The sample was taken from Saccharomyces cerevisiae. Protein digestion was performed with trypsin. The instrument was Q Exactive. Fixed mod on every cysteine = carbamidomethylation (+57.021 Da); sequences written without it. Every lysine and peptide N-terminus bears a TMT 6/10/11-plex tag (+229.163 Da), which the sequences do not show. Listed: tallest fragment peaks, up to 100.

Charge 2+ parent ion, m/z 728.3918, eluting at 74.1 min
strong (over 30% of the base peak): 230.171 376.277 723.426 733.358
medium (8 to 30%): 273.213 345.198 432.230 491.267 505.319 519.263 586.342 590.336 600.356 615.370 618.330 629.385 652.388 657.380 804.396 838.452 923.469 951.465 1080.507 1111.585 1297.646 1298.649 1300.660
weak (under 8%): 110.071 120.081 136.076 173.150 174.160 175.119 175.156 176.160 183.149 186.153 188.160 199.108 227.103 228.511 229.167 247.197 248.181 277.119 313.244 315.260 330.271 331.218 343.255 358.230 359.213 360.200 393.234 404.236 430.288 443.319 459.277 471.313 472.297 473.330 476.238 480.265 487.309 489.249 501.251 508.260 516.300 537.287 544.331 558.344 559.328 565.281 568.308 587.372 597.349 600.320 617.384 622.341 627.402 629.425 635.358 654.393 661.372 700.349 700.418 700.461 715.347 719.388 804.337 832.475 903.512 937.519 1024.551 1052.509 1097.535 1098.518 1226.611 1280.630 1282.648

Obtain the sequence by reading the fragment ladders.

Converting the precursor at m/z 728.3918 (2+) to neutral mass gives 1454.769 Da.

y series (read from the C-terminus; start 19.018, water plus a proton):
y1 376.277: +357.259 = K(+229.16)
y2 505.319: +129.042 = E
y3 652.388: +147.069 = F
y4 723.426: +71.038 = A
y5 838.452: +115.026 = D
y6 937.519: +99.067 = V
y7 1024.551: +87.032 = S
y8 1111.585: +87.034 = S
Last y -> MH+ (whole peptide): 344.19 = D with the terminal +229.16

From the N-terminus, the b series, with one proton (1.007) as its origin:
b1 345.198: +344.191 = D with the terminal +229.16
b2 432.230: +87.032 = S
b3 519.263: +87.033 = S
b4 618.330: +99.067 = V
b5 733.358: +115.028 = D
b6 804.396: +71.038 = A
b7 951.465: +147.069 = F
b8 1080.507: +129.042 = E
Taking water and the last b ion from MH+ leaves 357.26 = K(+229.16)

So the match is DSSVDAFEK, and its mass works out to 1454.766 Da.

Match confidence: 99%
Fragment ions: imm(F) (120.081); tag ion (230.171); int. FE (277.119); b1 (345.198); y1 (376.277); a2 (404.236); b2 (432.230); y2-18 (487.309); a3 (491.267); b3-18 (501.251); y2 (505.319); b3 (519.263); a4 (590.336); b4-18 (600.320); b4 (618.330); y3-17 (635.358); y3 (652.388); b5-18 (715.347); prec-18^2 (719.388); y4 (723.426); b5 (733.358); b6 (804.396); y5 (838.452); a7 (923.469); y6 (937.519); b7 (951.465); y7 (1024.551); a8 (1052.509); b8 (1080.507); y8 (1111.585)